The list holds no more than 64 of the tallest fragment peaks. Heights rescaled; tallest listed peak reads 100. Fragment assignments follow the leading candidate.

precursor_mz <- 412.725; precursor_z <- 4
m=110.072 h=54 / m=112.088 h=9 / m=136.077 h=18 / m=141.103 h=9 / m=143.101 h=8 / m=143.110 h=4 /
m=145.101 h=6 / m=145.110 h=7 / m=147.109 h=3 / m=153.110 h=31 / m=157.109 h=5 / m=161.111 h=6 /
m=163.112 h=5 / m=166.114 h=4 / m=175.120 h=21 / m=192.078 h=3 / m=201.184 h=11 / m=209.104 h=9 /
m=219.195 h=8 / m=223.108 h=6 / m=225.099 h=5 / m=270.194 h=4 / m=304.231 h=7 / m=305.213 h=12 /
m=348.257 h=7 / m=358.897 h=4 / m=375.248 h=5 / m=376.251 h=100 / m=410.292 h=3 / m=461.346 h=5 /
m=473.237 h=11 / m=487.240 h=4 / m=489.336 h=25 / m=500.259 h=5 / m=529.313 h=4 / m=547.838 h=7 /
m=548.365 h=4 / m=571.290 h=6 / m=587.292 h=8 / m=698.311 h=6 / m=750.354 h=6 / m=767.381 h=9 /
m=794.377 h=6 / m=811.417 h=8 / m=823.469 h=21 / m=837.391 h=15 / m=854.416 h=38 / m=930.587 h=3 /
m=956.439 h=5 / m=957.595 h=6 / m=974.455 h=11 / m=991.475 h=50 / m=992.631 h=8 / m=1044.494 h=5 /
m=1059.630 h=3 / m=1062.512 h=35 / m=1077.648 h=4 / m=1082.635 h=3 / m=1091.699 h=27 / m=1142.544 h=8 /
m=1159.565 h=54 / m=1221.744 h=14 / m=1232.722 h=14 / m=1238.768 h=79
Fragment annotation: 175.120 y1 +R; 767.381 y6; 854.416 y7 +S; 991.475 y8 +H; 1062.512 y9 +A; 1159.565 y10 +P; 376.251 b1 +[iTRAQ8plex]-A; 489.336 b2 +L; 157.109 y1-H2O; 500.259 y4-NH3; 587.292 y5-NH3; 750.354 y6-NH3; 837.391 y7-NH3; 974.455 y8-NH3; 487.240 y8-H2O++; 1044.494 y9-H2O; 1142.544 y10-NH3; 348.257 a1; 209.104 internal-AH; 225.099 internal-HS; 110.072 immonium H; 112.088 immonium R-NH3; 136.077 immonium Y; 305.213 tag ion
Call: [iTRAQ8plex]-ALPAHSYSGRER
How sure: 0.99
Elemental formula: C64[13C]7H114N23[15N]O21
Share of listed intensity explained: 57%
Bond coverage: 7 of 11
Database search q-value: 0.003
Neutral mass: 1646.871 Da
Residues the ladder does not order: Y7-E11

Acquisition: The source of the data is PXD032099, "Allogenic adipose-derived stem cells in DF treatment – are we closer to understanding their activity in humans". Material from Homo sapiens was analysed. The sample: material: wound scraping; clinical group: neuropathic diabetic foot ulcer. Protein digestion was performed with trypsin. What were the spectra measured on? Q Exactive. Where isotope peaks gave a fragment's charge, it was converted to its singly charged m/z.